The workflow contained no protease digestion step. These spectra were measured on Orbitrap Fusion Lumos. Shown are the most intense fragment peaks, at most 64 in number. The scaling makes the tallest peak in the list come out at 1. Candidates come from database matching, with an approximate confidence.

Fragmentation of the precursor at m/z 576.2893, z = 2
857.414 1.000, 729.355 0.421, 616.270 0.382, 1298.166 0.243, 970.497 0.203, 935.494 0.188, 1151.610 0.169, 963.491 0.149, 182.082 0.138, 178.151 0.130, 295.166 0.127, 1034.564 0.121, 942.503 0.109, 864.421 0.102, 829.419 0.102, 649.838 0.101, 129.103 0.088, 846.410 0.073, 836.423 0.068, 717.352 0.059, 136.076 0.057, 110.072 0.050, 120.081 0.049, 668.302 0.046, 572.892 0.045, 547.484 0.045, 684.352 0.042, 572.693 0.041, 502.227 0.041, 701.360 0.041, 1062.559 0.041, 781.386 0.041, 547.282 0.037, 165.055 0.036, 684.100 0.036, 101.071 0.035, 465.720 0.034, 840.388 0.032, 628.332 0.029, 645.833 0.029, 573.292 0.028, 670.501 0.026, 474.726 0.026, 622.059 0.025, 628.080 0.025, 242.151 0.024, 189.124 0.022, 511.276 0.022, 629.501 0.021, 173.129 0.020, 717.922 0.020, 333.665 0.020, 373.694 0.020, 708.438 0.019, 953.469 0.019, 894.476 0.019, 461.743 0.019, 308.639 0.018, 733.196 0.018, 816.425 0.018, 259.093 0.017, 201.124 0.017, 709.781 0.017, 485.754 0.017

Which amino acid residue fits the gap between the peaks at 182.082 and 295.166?
The gap amounts to 113.084; the matching residue is leucine or isoleucine (L/I) at residue mass 113.084.

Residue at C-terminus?
It is tyrosine (Y).

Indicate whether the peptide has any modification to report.
The answer is no.

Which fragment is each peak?
y1 182.082 | y2 295.166 | b4 502.227 | b5 616.270 | b5²⁺ 308.639 | b6 729.355 | b7 857.414 | b8 970.497 | b8²⁺ 485.754 | b7-NH3 840.388 | b8-NH3 953.469 | a6 701.360 | a7 829.419 | a8 942.503 | int. LQ 242.151 | imm(Q) 101.071 | imm(Y) 136.076

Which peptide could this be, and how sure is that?
  RTEDNLQIY, probability 99%